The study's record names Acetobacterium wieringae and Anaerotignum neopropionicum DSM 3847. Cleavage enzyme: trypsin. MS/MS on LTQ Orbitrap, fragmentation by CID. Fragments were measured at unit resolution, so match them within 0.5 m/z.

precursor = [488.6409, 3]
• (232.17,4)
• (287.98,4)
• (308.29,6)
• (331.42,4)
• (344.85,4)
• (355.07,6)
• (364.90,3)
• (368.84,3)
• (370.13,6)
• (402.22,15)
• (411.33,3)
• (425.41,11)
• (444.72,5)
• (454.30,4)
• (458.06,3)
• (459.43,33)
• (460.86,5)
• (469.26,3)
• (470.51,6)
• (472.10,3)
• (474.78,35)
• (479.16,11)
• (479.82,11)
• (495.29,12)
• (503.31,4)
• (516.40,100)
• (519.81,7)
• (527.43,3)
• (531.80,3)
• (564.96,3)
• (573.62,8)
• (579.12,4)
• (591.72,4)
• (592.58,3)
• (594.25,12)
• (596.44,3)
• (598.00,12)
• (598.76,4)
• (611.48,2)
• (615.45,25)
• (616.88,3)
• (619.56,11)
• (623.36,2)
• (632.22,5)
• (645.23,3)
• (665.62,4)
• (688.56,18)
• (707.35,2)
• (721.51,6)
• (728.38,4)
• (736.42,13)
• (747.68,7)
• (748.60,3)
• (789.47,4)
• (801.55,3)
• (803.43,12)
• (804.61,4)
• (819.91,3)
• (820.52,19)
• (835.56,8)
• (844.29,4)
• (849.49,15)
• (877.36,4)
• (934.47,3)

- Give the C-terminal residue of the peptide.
  R, that is, arginine.

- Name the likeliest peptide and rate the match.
  ILKPGGVAIVGGGLGR (almost certain, 99%)

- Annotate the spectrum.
  516.40: y6
474.78: b10^2
459.43: y5
615.45: y7
849.49: b9
402.22: y4
736.42: b8
619.56: y14^2
425.41: b9^2
503.31: b11^2
232.17: y2
728.38: y8
616.88: b14^2
368.84: b8^2

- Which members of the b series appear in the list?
  b8, b9, b10, b11 and b14.

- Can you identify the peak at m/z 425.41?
  The ion at m/z 425.41 is b9^2, corresponding to the first 9 residues (ILKPGGVAI), charge 2+.

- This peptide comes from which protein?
  Ubiquinone/menaquinone biosynthesis C-methyltransferase UbiE (ubiE_4, A0A136WB66, Anaerotignum neopropionicum), residues 123 to 138.

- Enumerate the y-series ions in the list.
  y2, y4, y5, y6, y7, y8 and y14.